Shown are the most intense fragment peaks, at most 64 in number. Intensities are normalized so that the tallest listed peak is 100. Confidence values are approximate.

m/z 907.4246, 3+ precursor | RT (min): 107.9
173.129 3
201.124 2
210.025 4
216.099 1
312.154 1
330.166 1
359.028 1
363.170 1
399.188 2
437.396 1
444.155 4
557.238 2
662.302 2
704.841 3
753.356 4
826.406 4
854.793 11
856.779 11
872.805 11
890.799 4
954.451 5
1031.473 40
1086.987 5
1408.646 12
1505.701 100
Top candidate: SLESLEPGC(cam)ELPHW(diox)VQSQTTYAR
Match confidence: low
Ion assignments: a2 at 173.129 | b2 at 201.124 | int(QS) at 216.099 | b3-H2O at 312.154 | b3 at 330.166 | b4-H2O at 399.188 | int(EPGC(cam)) at 444.155 | int(PGC(cam)EL) at 557.238 | y11++ at 704.841 | y12++ at 753.356 | y7 at 826.406 | y8 at 954.451 | y17++ at 1031.473 | y18-H2O++ at 1086.987 | y11 at 1408.646 | y12 at 1505.701

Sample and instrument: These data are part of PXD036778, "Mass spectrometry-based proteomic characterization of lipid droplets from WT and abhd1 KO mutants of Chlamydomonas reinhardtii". Material from Chlamydomonas reinhardtii was analysed. Experimental condition: material: isolated lipid droplets; treatment: nitrogen starvation; genotype: abhd1-1 knockout. Peptides were produced with trypsin as the protease. The mass spectrometer used for acquisition was Q Exactive HF.